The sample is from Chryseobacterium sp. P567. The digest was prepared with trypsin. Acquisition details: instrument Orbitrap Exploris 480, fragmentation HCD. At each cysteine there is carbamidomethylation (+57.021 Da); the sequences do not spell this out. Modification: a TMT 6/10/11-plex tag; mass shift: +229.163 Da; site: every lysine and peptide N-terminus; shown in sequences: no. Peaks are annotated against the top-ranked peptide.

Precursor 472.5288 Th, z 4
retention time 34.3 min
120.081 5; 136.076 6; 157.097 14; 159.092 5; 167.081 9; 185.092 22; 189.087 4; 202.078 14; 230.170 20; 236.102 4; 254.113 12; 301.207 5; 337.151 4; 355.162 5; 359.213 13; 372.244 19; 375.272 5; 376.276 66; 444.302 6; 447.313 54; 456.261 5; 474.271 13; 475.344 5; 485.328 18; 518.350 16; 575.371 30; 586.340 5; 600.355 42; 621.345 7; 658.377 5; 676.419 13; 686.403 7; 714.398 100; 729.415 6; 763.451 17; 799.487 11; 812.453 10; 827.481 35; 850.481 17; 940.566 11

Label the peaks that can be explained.
* 376.276 = y(1)+ +K
* 447.313 = y(2)+ +A
* 518.350 = y(3)+ +A
* 575.371 = y(4)+ +G
* 676.419 = y(5)+ +T
* 763.451 = y(6)+ +S
* 850.481 = y(7)+ +S
* 474.271 = y(8)++ +P
* 301.207 = b(1)+ +A
* 372.244 = b(2)+ +A
* 485.328 = b(3)+ +L
* 600.355 = b(4)+ +N(deam)
* 714.398 = b(5)+ +N
* 827.481 = b(6)+ +I
* 940.566 = b(7)+ +I
* 686.403 = a(5)+
* 799.487 = a(6)+
* 157.097 = int. PS-CO
* 167.081 = int. PS-H2O
* 185.092 = int. PS
* 189.087 = int. ST
* 230.170 = intact tag

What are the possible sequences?
AALN(deam)NIIPSSTGAAK 0.95

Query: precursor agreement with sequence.
The calculated m/z equals 472.5292; accordingly, the error equals -0.9 ppm.

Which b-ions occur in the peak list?
b1, b2, b3, b4, b5, b6 and b7.

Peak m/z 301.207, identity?
Ion b(1)+ is the peak at m/z 301.207: the first residue (A), charge 1+.